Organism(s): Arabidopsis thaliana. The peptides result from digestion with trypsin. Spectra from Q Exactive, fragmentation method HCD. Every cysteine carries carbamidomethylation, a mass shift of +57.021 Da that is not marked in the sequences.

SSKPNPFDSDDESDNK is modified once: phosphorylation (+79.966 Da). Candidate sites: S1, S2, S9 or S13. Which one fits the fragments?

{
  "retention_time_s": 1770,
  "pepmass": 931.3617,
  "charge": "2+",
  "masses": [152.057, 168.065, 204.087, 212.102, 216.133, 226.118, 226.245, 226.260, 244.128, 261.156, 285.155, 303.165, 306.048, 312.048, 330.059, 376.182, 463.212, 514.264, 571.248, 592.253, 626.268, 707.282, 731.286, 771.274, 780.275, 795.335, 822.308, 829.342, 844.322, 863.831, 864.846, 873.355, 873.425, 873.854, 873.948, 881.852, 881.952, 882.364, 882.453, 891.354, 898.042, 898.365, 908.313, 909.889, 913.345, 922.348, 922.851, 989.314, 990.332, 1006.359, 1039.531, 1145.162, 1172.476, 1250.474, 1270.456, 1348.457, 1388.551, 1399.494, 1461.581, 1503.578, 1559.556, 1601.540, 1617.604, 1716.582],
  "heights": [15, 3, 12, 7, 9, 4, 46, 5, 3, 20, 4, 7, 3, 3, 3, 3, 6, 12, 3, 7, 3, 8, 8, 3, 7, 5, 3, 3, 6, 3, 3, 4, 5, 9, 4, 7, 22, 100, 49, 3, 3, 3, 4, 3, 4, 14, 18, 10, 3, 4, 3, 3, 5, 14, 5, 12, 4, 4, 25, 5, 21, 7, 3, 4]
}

When tested against y4 at 463.212, y5 at 592.253 and y6 at 707.282, the placement at S9 holds and the placement at S13 does not. S9, not S2, is consistent with b5 at 514.264, y11 at 1348.457 and y13 at 1559.556. b5 at 514.264, y11 at 1348.457 and y13 at 1559.556 can be explained by S9 but not by S1. It sits on S9: SSKPNPFDS(ph)DDESDNK.

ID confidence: 0.99
Ions assigned: y2 at 261.156, y3 at 376.182, y4 at 463.212, y5 at 592.253, y6 at 707.282, y7 at 822.308, y8 at 989.314, y11 at 1348.457, y13 at 1559.556, y13++ at 780.275, y14++ at 844.322, b3 at 303.165, b5 at 514.264, b11 at 1270.456, b12 at 1399.494, b14 at 1601.540, y2-NH3 at 244.128, y9-H3PO4 at 1006.359, y11-H3PO4 at 1250.474, y13-H3PO4 at 1461.581, y13-H3PO4++ at 731.286, y13-H2O++ at 771.274, y14-H3PO4++ at 795.335, b3-H2O at 285.155, b11-H3PO4 at 1172.476, b13-H3PO4 at 1388.551, b14-H3PO4 at 1503.578, b15-H3PO4 at 1617.604, p-H3PO4++ at 882.364, p-H2O++ at 922.348, p-NH3++ at 922.851, int PN at 212.102, int SK at 216.133, int PNPFD at 571.248